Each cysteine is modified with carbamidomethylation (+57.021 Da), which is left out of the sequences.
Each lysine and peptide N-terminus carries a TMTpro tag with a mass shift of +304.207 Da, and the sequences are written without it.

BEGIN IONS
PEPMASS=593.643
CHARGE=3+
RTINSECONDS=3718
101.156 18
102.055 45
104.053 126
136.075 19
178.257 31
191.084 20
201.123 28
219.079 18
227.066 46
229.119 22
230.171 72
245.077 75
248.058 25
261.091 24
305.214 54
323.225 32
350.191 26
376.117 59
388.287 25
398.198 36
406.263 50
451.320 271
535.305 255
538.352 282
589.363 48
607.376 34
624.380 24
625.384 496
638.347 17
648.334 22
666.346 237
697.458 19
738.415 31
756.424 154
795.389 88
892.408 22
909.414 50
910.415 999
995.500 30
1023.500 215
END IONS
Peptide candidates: {"TEMEDLMSSK": "confident"}
Modified residues: only the fixed ones
Formula: C62[13C]14H129N13[15N]4O26S2
Theoretical neutral mass: 1777.9087 Da
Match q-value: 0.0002
Protein: Myosin-9 (Myh9, Q8VDD5)
Position in protein: 1504-1513
Taxon: Mus musculus
Order taken from the database: none
Explained peaks: {"E immonium": 102.06, "M immonium": 104.05, "int MS-CO": 191.08, "int DL-CO": 201.12, "int MS": 219.08, "int ED-H2O": 227.07, "int DL": 229.12, "int ED": 245.08, "int EM": 261.09, "cleaved tag": 305.21, "int MED": 376.12, "b1": 406.26, "y1": 451.32, "b2": 535.31, "y2": 538.35, "y3-H2O": 607.38, "y3": 625.38, "a3": 638.35, "b3-H2O": 648.33, "b3": 666.35, "y4-H2O": 738.42, "y4": 756.42, "b4": 795.39, "b5-H2O": 892.41, "b5": 910.42, "a6": 995.50, "b6": 1023.50}

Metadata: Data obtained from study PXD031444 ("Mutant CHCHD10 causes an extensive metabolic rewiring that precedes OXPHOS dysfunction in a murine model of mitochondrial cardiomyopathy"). Species sampled: Mus musculus. Conditions of this sample: material: heart. enzyme=trypsin. Peptides were fragmented with HCD and the spectra were recorded on Orbitrap Fusion Lumos.